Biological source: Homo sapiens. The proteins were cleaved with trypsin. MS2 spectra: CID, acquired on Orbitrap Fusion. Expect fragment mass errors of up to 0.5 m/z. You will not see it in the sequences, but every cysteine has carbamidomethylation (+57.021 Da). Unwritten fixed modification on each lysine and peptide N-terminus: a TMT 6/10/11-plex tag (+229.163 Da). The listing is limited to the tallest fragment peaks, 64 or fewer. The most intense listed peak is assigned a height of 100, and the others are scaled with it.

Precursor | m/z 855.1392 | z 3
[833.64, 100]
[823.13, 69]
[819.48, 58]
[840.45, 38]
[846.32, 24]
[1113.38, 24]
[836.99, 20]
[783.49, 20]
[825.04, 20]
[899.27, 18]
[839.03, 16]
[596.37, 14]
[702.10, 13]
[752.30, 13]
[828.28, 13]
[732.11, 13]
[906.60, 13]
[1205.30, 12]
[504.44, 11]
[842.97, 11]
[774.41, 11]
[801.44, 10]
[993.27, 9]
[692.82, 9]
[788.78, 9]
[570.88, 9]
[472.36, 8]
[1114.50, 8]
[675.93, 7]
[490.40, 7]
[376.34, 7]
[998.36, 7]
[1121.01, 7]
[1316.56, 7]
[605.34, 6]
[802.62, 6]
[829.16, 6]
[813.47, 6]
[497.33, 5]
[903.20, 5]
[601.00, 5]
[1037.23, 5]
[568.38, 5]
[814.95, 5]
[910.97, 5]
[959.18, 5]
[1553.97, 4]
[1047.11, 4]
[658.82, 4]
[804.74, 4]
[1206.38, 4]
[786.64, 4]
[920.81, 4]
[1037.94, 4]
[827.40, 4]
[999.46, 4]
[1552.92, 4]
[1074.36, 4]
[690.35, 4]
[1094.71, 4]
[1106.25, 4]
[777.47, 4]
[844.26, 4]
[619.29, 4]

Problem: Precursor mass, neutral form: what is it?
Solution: 2562.396 Da; that is (m/z − 1.00728) times 3.

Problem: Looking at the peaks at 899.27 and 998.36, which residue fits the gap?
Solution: The difference is 99.09, which corresponds to valine (V), residue mass 99.07.

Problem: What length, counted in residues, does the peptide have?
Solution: 15 amino acid residues.

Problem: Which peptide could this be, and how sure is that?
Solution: KIQDEQTTYVFFDNK
How sure: high

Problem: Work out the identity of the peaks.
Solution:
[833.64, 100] unassigned
[823.13, 69] unassigned
[819.48, 58] unassigned
[840.45, 38] unassigned
[846.32, 24] unassigned
[1113.38, 24] unassigned
[836.99, 20] unassigned
[783.49, 20] b9 2+
[825.04, 20] unassigned
[899.27, 18] y5
[839.03, 16] unassigned
[596.37, 14] unassigned
[702.10, 13] b8 2+
[752.30, 13] y4
[828.28, 13] b3
[732.11, 13] unassigned
[906.60, 13] b11 2+
[1205.30, 12] unassigned
[504.44, 11] unassigned
[842.97, 11] unassigned
[774.41, 11] b9-H2O 2+
[801.44, 10] unassigned
[993.27, 9] unassigned
[692.82, 9] b8-H2O 2+
[788.78, 9] unassigned
[570.88, 9] unassigned
[472.36, 8] unassigned
[1114.50, 8] unassigned
[675.93, 7] unassigned
[490.40, 7] unassigned
[376.34, 7] unassigned
[998.36, 7] y6
[1121.01, 7] unassigned
[1316.56, 7] unassigned
[605.34, 6] y3
[802.62, 6] unassigned
[829.16, 6] b3 iso1
[813.47, 6] unassigned
[497.33, 5] unassigned
[903.20, 5] unassigned
[601.00, 5] unassigned
[1037.23, 5] unassigned
[568.38, 5] unassigned
[814.95, 5] unassigned
[910.97, 5] unassigned
[959.18, 5] unassigned
[1553.97, 4] unassigned
[1047.11, 4] unassigned
[658.82, 4] unassigned
[804.74, 4] unassigned
[1206.38, 4] unassigned
[786.64, 4] unassigned
[920.81, 4] unassigned
[1037.94, 4] unassigned
[827.40, 4] unassigned
[999.46, 4] y6 iso1
[1552.92, 4] unassigned
[1074.36, 4] unassigned
[690.35, 4] unassigned
[1094.71, 4] b14 2+
[1106.25, 4] unassigned
[777.47, 4] unassigned
[844.26, 4] unassigned
[619.29, 4] unassigned

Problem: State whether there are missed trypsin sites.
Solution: Missed sites: 1, after K1.

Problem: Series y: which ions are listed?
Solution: y3, y4, y5 and y6.